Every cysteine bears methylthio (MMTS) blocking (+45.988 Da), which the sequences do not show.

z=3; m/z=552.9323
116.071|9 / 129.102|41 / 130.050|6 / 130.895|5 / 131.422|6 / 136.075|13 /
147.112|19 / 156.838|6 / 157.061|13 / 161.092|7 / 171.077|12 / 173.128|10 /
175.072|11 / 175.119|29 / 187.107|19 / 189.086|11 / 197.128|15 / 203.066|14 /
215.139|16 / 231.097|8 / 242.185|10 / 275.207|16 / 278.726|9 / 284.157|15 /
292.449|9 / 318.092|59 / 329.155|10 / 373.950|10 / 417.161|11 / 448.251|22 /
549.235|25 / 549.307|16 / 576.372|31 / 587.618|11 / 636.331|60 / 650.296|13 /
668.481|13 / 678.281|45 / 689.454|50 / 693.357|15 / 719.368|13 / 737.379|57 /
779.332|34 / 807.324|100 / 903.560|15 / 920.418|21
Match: RGDYGEEITSTSSVR
Probability: 99%
PTMs: none; Elemental formula: C67H109N21O28; Error: -0.0 ppm; Intensity explained: 57%; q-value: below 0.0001; Protein: LOW QUALITY PROTEIN: obscurin-like (LOC103507575, A0A3Q0IPJ2); Position in protein: 700-714; Observed mass: 1655.775 Da; Order not shown by the fragments: R1-D3, Y4-G5, S12-V14
Marked peaks: 136.075 -> imm(Y), 157.061 -> internal SS-H2O, 161.092 -> internal TS-CO, 171.077 -> internal TS-H2O, 175.072 -> internal SS, 175.119 -> y1, 187.107 -> internal SV, 189.086 -> internal TS, 197.128 -> internal IT-H2O, 215.139 -> internal IT, 329.155 -> b3, 448.251 -> y4, 549.235 -> b5, 549.307 -> y5, 636.331 -> y6, 678.281 -> b6, 719.368 -> y7-H2O, 737.379 -> y7, 779.332 -> a7, 807.324 -> b7, 920.418 -> b8

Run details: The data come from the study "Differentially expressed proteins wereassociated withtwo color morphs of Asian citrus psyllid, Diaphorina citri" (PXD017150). The biological material was derived from Diaphorina citri. The digest was prepared with trypsin. Mass spectrometer: Q Exactive.